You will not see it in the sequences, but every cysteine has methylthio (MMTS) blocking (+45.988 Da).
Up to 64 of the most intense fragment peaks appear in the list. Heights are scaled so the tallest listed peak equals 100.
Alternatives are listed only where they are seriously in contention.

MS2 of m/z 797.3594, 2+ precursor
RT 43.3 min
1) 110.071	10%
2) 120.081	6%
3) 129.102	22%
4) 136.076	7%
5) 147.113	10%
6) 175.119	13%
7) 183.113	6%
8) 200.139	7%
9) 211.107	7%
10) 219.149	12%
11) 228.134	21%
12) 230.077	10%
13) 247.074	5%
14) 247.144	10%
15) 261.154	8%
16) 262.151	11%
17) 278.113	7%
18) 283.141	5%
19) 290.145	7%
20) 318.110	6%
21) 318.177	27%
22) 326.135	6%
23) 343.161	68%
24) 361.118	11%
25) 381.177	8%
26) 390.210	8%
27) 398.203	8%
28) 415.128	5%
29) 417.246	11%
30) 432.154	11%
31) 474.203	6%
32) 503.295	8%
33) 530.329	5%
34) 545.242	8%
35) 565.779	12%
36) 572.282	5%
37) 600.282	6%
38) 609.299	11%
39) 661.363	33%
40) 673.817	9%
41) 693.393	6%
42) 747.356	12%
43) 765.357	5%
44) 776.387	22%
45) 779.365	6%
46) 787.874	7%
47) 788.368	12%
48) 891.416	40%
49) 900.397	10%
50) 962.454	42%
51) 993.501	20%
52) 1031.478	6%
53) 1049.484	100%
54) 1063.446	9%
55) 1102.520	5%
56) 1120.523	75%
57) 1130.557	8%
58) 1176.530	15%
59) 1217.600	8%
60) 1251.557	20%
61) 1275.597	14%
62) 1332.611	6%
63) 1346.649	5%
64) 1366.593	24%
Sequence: LNDMASADDGTLQSR 99%
PTMs: none
Elemental formula: C62H104N20O27S
Calculated mass: 1592.7100 Da
Share of listed intensity explained: 61%
Bond coverage: 12 of 14
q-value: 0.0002
Neutral mass: 1592.704 Da
Order not fixed by the main ion series: L1-N2, G10-T11
Fragment matches:
1) 110.071	10% n/a
2) 120.081	6% n/a
3) 129.102	22% n/a
4) 136.076	7% n/a
5) 147.113	10% n/a
6) 175.119	13% y1+
7) 183.113	6% n/a
8) 200.139	7% a2+
9) 211.107	7% b2-NH3+
10) 219.149	12% n/a
11) 228.134	21% b2+
12) 230.077	10% internal ND
13) 247.074	5% internal DM
14) 247.144	10% n/a
15) 261.154	8% n/a
16) 262.151	11% y2+
17) 278.113	7% n/a
18) 283.141	5% n/a
19) 290.145	7% n/a
20) 318.110	6% internal DMA
21) 318.177	27% n/a
22) 326.135	6% b3-NH3+
23) 343.161	68% b3+
24) 361.118	11% internal NDM
25) 381.177	8% n/a
26) 390.210	8% y3+
27) 398.203	8% n/a
28) 415.128	5% n/a
29) 417.246	11% n/a
30) 432.154	11% internal NDMA
31) 474.203	6% b4+
32) 503.295	8% y4+
33) 530.329	5% n/a
34) 545.242	8% b5+
35) 565.779	12% n/a
36) 572.282	5% n/a
37) 600.282	6% n/a
38) 609.299	11% n/a
39) 661.363	33% y6+
40) 673.817	9% n/a
41) 693.393	6% n/a
42) 747.356	12% n/a
43) 765.357	5% n/a
44) 776.387	22% y7+
45) 779.365	6% n/a
46) 787.874	7% n/a
47) 788.368	12% n/a
48) 891.416	40% y8+
49) 900.397	10% n/a
50) 962.454	42% y9+
51) 993.501	20% n/a
52) 1031.478	6% y10-H2O+
53) 1049.484	100% y10+
54) 1063.446	9% n/a
55) 1102.520	5% y11-H2O+
56) 1120.523	75% y11+
57) 1130.557	8% n/a
58) 1176.530	15% n/a
59) 1217.600	8% n/a
60) 1251.557	20% y12+
61) 1275.597	14% n/a
62) 1332.611	6% n/a
63) 1346.649	5% n/a
64) 1366.593	24% y13+

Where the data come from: The material is from Rattus norvegicus. Peptides were produced with trypsin as the protease. Instrument: Orbitrap Exploris 480, HCD.